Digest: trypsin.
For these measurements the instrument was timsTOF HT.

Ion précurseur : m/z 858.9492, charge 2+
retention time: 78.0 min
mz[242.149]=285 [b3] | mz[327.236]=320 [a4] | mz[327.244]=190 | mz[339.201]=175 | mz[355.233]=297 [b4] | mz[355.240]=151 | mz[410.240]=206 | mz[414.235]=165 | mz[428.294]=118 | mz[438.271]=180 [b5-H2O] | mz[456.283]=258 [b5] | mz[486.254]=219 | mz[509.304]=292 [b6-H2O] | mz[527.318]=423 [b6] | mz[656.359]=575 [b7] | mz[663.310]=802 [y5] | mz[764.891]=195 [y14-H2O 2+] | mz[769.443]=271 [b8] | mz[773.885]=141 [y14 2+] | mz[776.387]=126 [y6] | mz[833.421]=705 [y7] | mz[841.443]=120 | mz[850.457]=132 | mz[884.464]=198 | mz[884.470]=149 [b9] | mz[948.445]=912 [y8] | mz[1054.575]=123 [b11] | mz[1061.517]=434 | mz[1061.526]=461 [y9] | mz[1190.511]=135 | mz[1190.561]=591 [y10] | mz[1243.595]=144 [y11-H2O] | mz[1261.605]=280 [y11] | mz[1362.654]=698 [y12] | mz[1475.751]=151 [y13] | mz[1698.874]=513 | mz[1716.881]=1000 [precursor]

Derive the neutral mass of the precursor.
Neutral mass = 2 × (m/z − 1.00728) = 1715.884 Da.

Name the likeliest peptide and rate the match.
VAALTAELDGINDTWK [0.99]